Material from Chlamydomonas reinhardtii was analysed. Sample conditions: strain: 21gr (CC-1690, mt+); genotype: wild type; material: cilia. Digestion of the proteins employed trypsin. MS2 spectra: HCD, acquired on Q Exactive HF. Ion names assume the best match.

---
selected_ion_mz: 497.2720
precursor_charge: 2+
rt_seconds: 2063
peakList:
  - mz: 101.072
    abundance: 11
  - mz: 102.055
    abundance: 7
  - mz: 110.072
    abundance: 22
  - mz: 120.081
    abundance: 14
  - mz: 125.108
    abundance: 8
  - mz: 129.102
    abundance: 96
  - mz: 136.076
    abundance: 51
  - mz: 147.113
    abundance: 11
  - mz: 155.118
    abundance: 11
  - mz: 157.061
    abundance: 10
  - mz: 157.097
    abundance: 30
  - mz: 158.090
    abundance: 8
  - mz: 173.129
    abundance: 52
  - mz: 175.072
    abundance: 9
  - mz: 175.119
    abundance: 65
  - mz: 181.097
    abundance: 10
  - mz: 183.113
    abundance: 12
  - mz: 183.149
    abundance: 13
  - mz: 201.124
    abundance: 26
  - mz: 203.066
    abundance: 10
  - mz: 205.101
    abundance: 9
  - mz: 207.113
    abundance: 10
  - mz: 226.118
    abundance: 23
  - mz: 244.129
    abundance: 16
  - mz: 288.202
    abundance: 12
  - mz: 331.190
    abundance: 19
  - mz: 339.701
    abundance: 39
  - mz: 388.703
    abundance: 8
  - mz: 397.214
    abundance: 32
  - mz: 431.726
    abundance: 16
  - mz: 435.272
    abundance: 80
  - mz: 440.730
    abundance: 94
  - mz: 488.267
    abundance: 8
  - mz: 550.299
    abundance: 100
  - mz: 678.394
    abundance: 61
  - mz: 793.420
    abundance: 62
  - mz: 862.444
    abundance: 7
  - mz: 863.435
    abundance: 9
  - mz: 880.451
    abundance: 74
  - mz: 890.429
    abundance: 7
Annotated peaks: 175.119 y1+ +R, 288.202 y2+ +L, 435.272 y3+ +F, 550.299 y4+ +D, 678.394 y5+ +K, 339.701 y5++, 793.420 y6+ +D, 397.214 y6++, 880.451 y7+ +S, 440.730 y7++, 201.124 b2+ +LS, 158.090 y1-NH3+, 331.190 y5-NH3++, 388.703 y6-NH3++, 862.444 y7-H2O+, 431.726 y7-H2O++, 183.113 b2-H2O+, 173.129 a2+, 488.267 precursor-H2O++, 175.072 internal SD-CO, 203.066 internal SD, 244.129 internal DK, 120.081 immonium F
Best match: LSDKDFLR
Match probability: 0.99
PTMs: none | Molecular formula: C44H72N12O14 | Precursor error: +0.4 ppm | Cleavages seen: 7 of 7 | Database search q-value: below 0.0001 | From protein: Uncharacterized protein (CHLRE_09g392282v5, A0A2K3DE97) | Protein's organism: Chlamydomonas reinhardtii